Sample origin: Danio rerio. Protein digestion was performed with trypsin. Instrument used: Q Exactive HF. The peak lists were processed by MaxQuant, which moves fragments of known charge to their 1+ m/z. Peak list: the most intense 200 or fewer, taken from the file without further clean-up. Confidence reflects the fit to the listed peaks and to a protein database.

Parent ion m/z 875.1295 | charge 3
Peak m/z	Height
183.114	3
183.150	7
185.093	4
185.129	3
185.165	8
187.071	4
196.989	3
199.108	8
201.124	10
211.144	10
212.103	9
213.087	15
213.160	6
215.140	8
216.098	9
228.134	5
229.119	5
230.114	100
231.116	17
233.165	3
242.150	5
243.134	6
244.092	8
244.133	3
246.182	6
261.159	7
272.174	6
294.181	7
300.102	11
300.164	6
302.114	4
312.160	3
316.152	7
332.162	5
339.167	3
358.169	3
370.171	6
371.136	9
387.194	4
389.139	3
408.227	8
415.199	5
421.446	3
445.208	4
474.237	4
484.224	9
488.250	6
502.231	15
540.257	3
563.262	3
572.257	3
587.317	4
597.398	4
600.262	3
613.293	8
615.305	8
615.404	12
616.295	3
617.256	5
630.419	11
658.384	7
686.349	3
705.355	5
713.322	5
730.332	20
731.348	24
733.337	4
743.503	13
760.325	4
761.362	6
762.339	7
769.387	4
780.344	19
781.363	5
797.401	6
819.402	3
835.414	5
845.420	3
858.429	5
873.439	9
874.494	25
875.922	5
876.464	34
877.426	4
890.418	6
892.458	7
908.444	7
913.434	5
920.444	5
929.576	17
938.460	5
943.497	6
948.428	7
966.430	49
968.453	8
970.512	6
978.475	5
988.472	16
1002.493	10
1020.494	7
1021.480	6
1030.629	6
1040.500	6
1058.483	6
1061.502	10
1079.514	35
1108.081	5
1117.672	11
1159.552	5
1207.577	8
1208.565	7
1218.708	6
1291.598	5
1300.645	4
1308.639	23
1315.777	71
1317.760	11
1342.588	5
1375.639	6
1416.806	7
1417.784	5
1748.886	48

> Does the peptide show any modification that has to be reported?
Nope.

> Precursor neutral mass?
That works out to 2622.367 Da: (m/z − 1.00728) × 3.

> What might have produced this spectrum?
KTDGSYGAWIQTPTSTWLTALVVK
ID confidence: 99%

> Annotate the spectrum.
y2 (246.182), y6 (630.419), y7 (743.503), y8 (929.576), y9 (1030.629), y10 (1117.672), y11 (1218.708), y12 (1315.777), y12²⁺ (658.384), y13 (1416.806), b8 (780.344), b9 (966.430), b10 (1079.514), b10²⁺ (540.257), b11 (1207.577), b12 (1308.639), b8-H2O (762.339), b9-H2O (948.428), b10-H2O (1061.502), b12-NH3 (1291.598), b18-H2O²⁺ (988.472), int STWL (488.250), int PTSTWL (686.349)

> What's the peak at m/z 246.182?
m/z 246.182 is identified as y2, representing the last 2 residues (VK), charge 1+.

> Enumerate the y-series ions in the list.
y2, y6, y7, y8, y9, y10, y11, y12 and y13.

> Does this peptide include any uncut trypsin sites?
1; cleavage was missed after K1.